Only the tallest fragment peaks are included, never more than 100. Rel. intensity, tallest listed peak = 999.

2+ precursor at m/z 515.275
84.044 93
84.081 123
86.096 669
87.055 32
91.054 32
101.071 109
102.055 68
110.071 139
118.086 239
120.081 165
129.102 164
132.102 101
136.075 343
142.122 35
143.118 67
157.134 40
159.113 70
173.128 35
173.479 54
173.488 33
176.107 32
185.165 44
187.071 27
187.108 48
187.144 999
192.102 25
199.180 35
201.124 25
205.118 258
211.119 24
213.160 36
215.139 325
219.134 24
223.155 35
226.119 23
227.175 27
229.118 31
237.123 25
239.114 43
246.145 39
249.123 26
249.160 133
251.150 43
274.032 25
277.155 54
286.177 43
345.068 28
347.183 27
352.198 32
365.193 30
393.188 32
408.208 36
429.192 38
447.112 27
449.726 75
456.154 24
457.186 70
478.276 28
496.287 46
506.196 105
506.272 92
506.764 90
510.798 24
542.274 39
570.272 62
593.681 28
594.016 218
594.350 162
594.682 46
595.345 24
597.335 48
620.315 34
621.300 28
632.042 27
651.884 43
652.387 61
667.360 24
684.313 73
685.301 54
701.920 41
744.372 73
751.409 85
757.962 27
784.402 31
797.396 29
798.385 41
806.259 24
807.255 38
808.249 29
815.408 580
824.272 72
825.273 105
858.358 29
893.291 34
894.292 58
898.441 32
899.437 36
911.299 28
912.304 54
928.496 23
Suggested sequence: TLAM(ox)THLNL
Confidence: almost certain
Monoisotopic mass: 1028.5325 Da
Bonds covered: 7 of 8
Taxon: Homo sapiens
Order not fixed by the main ion series: H6-L7
Peak labels: a2 (187.144), L/I immonium (86.096), y7 (815.408), b2 (215.139), H immonium (110.071), y1 (132.102), precursor-H2O(2+) (506.272), precursor-NH3(2+) (506.764), y7-CH4SO (751.409), b8(2+) (449.726), y6 (744.372), int. AM(ox)TH (457.186), y5 (597.335), y4 (496.287), b3 (286.177), int. HL (251.150), int. TH (239.114), y7-NH3 (798.385), y2 (246.145), b8 isotope (899.437), y7(2+) (408.208), int. HL-CO (223.155), N immonium (87.055), b8 (898.441), int. THL (352.198), b7 (784.402), y2-NH3 (229.118), int. HLN (365.193), y7-H2O (797.396), y4-H2O (478.276), int. TH-CO (211.119), y8 (928.496)

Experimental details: Taxon: Homo sapiens. The sample: run type: fraction series; strain: SK-N-MC expressing HLA-A*02:01; material: cells; health: Ewing sarcoma; treatment: interferon gamma; dose: 100 IU/mL; time: 24 h; extract: HLA class I peptides (bb7.2 immunoprecipitation); fraction: 4. No protease was used to prepare these peptides. These are HCD spectra acquired on Orbitrap Fusion.